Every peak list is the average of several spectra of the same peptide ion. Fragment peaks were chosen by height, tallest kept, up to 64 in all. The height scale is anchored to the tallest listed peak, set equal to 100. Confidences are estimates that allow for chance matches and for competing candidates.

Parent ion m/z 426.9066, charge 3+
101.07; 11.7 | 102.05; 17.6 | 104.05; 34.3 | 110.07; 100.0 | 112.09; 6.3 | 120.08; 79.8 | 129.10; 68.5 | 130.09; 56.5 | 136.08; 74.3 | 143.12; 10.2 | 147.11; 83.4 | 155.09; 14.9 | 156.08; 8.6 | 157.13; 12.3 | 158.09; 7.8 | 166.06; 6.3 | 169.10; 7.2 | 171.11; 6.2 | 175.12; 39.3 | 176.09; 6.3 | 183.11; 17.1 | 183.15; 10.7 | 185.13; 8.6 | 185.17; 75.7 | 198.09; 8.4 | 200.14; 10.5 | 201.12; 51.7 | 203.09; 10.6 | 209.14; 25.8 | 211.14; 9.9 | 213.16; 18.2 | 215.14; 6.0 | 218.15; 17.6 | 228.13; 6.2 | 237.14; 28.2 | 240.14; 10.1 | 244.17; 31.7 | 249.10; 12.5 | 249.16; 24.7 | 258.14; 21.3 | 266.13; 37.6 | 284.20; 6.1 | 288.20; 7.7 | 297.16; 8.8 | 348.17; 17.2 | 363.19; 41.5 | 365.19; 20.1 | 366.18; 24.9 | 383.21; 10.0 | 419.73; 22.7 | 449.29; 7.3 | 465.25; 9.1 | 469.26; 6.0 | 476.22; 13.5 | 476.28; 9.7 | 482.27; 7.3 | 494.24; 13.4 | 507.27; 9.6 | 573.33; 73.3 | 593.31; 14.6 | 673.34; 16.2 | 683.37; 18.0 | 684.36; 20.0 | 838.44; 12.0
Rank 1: LVEVHQPLSEK
Conf.: 0.99
Modified residues: none
Elemental formula: C57H95N15O18
Peak assignments: 147.11 y1 | 363.19 y3 | 476.28 y4 | 573.33 y5 | 838.44 y7 | 419.73 y7++ | 469.26 y8++ | 213.16 b2 | 129.10 y1-H2O | 130.09 y1-NH3 | 258.14 y2-H2O | 683.37 y6-H2O | 684.36 y6-NH3 | 185.17 a2 | 348.17 internal-EVH-H2O | 365.19 internal-VHQ | 366.18 internal-EVH | 465.25 internal-VEVH | 494.24 internal-EVHQ | 101.07 immonium Q | 102.05 immonium E | 110.07 immonium H

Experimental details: organism=Escherichia coli. Tandem mass spectra were obtained by HCD.